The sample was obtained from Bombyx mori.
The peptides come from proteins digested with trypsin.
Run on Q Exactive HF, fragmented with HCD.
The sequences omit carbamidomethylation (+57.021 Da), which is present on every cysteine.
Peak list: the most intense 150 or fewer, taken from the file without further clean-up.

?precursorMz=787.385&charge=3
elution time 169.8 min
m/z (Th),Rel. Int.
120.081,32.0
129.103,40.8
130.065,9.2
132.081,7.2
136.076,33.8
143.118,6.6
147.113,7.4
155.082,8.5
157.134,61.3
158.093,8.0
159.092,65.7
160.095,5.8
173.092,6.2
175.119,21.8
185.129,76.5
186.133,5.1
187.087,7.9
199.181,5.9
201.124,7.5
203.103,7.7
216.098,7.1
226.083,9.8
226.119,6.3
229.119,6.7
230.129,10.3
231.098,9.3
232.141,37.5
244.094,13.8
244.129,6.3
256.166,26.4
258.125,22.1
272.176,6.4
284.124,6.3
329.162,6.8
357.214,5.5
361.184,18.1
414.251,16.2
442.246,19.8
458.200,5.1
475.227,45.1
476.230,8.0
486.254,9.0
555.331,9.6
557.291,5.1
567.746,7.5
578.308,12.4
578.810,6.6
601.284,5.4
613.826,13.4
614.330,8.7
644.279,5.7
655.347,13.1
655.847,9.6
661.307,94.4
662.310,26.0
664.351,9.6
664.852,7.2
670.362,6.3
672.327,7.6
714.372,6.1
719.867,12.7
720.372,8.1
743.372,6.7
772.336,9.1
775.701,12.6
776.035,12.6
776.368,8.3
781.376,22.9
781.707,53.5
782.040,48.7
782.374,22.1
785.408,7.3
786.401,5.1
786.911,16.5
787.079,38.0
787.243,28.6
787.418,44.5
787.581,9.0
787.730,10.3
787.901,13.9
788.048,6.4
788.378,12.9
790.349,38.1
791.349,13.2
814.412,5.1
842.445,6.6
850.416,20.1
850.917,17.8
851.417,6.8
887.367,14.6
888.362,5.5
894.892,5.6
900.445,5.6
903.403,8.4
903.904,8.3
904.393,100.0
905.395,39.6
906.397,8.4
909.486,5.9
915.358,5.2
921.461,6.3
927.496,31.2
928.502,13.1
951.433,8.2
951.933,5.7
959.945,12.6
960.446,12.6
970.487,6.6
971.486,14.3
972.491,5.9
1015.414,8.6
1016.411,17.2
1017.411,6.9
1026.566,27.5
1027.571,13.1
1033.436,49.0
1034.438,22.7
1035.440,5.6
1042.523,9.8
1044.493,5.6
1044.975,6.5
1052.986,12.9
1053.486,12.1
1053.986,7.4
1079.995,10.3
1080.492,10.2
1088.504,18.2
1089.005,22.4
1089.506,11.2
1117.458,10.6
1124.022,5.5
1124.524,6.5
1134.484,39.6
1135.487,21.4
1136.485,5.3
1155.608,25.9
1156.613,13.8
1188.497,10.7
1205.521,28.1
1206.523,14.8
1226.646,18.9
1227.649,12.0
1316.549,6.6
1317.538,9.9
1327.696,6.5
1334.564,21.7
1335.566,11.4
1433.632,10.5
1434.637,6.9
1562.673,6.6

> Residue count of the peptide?
20 residues in total.

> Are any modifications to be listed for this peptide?
Nope.

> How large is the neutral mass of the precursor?
2359.133 Da, found by subtracting 1.00728 from the m/z and multiplying the difference by 3.

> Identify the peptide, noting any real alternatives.
* LAAWLDKEVEATENEWNEGR	99%

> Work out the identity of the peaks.
y1	175.119
y2	232.141
y3	361.184
y4	475.227
y5	661.307
y6	790.349
y7	904.393
y8	1033.436
y9	1134.484
y9(2+)	567.746
y10	1205.521
y11	1334.564
y12	1433.632
y13	1562.673
y15(2+)	903.403
y16(2+)	959.945
y17(2+)	1052.986
y18(2+)	1088.504
y19(2+)	1124.022
b2	185.129
b3	256.166
b4	442.246
b5	555.331
b6	670.362
b8	927.496
b9	1026.566
b10	1155.608
b10(2+)	578.308
b11	1226.646
b11(2+)	613.826
b12	1327.696
b12(2+)	664.351
b15(2+)	850.416
y1-17	158.093
y4-17	458.200
y5-17	644.279
y6-18	772.336
y7-17	887.367
y8-17	1016.411
y9-17	1117.458
y10-17	1188.497
y11-18	1316.549
y11-17	1317.538
y15-17(2+)	894.892
y16-17(2+)	951.433
y18-17(2+)	1079.995
b8-18	909.486
b12-18(2+)	655.347
b13-18(2+)	719.867
a2	157.134
a4	414.251
prec-18(3+)	781.376
prec-17(3+)	781.707
internal AT-18	155.082
internal AT	173.092
internal LD-28	201.124
internal TE-28	203.103
internal EN-28	216.098
internal EN-18	226.083
internal LD	229.119
internal AW-28	230.129
internal TE	231.098
internal EN	244.094
internal DK	244.129
internal AW	258.125
internal AAW	329.162
internal LDK	357.214
internal LDKE	486.254
imm(W)	159.092
imm(W) iso1	160.095
b2 iso1	186.133
y4 iso1	476.230
b10(2+) iso1	578.810
b11(2+) iso1	614.330
b12-18(2+) iso1	655.847
y5 iso1	662.310
b12(2+) iso1	664.852
b13-18(2+) iso1	720.372
prec-17(3+) iso1	782.040
prec-17(3+) iso2	782.374
y6 iso1	791.349
b15(2+) iso1	850.917
b15(2+) iso2	851.417
y15(2+) iso1	903.904
y7 iso1	905.395
y7 iso2	906.397
b8 iso1	928.502
y16-17(2+) iso1	951.933
y16(2+) iso1	960.446
y8-17 iso1	1017.411
b9 iso1	1027.571
y8 iso1	1034.438
y8 iso2	1035.440
y17(2+) iso1	1053.486
y17(2+) iso2	1053.986
y18-17(2+) iso1	1080.492
y18(2+) iso1	1089.005
y18(2+) iso2	1089.506
y19(2+) iso1	1124.524
y9 iso1	1135.487
y9 iso2	1136.485
b10 iso1	1156.613
y10 iso1	1206.523
b11 iso1	1227.649
y11 iso1	1335.566
y12 iso1	1434.637

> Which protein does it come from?
ATP synthase subunit b (Q2F5T4), residues 114 to 133.

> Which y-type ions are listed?
y1, y2, y3, y4, y5, y6, y7, y8, y9, y10, y11, y12, y13, y15, y16, y17, y18 and y19.

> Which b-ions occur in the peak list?
b2, b3, b4, b5, b6, b8, b9, b10, b11, b12 and b15.

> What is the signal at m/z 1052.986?
It is y17(2+) at m/z 1052.986: the last 17 residues (WLDKEVEATENEWNEGR), charge 2+.